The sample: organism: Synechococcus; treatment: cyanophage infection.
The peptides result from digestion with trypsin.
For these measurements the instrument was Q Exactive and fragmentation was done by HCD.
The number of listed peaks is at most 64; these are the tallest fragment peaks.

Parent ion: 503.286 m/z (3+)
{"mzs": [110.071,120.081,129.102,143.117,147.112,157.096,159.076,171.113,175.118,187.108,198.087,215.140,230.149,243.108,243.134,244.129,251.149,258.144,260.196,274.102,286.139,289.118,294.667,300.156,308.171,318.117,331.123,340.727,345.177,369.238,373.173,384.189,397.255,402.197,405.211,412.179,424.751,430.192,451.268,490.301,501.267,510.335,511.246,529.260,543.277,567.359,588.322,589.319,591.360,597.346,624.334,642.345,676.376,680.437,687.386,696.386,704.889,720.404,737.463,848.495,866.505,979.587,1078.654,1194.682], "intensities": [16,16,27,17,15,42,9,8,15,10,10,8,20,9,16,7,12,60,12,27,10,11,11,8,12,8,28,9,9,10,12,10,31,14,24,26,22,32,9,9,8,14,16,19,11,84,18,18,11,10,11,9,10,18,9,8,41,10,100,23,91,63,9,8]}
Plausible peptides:
- VGSADVLEGLGLHLK	almost certain
PTMs: none | Elemental formula: C67H114N18O21 | Monoisotopic mass: 1506.8406 Da | Backbone bonds with an ion: 14 of 14 | Measured neutral mass: 1506.836 Da | Stretches of unproven order: none
Annotation: 737.463 y7, 866.505 y8, 567.359 y5, 979.587 y9, 157.096 b2, 704.889 y14++, 430.192 b5, 397.255 y3, 331.123 internal GSAD, 274.102 internal SAD, 129.102 a2, 412.179 b5-H2O, 848.495 y8-H2O, 424.751 y8-H2O++, 529.260 b6, 680.437 y6, 143.117 internal GL-CO, 243.134 internal LE, 110.071 immonium H, 511.246 b6-H2O, 147.112 y1, 402.197 a5, 510.335 y4, 308.171 internal GLH, 260.196 y2, 373.173 internal SADV, 251.149 internal LH, 624.334 b7-H2O, 597.346 y11++, 286.139 internal ADV, 369.238 y7++, 676.376 y13++, 1078.654 y10, 642.345 b7, 159.076 internal SA, 490.301 y9++, 340.727 y6++, 696.386 y14-NH3++, 171.113 internal GL, 215.140 internal LE-CO, 300.156 internal LEG, 501.267 a6, 244.129 b3